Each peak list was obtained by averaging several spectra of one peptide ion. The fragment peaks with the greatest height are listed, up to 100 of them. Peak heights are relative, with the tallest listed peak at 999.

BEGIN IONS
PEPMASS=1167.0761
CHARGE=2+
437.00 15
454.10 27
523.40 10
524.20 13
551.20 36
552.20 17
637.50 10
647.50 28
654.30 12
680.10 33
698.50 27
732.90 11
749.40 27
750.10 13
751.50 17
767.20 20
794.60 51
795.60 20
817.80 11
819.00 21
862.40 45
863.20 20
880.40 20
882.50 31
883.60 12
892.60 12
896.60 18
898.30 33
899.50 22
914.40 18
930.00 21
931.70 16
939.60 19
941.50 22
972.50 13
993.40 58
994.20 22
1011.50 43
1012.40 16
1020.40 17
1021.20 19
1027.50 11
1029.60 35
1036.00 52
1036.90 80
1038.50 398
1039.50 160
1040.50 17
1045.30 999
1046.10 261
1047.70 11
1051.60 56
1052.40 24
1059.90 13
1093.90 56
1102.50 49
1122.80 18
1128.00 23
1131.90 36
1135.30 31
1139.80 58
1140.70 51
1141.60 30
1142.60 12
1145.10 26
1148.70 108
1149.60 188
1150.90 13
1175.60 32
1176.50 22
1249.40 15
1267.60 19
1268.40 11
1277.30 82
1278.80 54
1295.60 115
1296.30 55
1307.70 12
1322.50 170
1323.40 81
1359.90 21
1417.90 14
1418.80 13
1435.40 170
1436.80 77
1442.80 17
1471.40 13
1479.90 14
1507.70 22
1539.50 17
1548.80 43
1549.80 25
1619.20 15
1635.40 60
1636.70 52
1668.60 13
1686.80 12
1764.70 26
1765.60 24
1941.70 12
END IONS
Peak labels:
ion	m/z
y6	647.50
y8	941.50
y9	1038.50
y10	1175.60
y11	1322.50
y12	1435.40
y13	1548.80
y15	1764.70
y18^2	1045.30
y19^2	1102.50
b8	898.30
b9	1011.50
b11	1295.60
b5-H2O	551.20
b6-H2O	680.10
b7-H2O	767.20
b8-H2O	880.40
b9-H2O	993.40
b11-H2O	1277.30
b9+i	1012.40
y9+i	1039.50
y10+i	1176.50
y11+i	1323.40
y13+i	1549.80
y15+i	1765.60
Suggested sequence: EDPNLESILFHPFFTNGVEK [high, 99%]
Mods: none; Molecular formula: C108H157N25O33; Calculated mass: 2332.1376 Da; Explained intensity: 53%; Backbone bonds with an ion: 10 of 19; From protein: 6-phosphogluconate dehydrogenase, decarboxylating (SPBC660.16, P78812); Position in protein: 384-403

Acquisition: Sample origin: Schizosaccharomyces pombe. The technique used to fragment the peptides was CID. The fragment scans are low resolution (about ±0.5 m/z).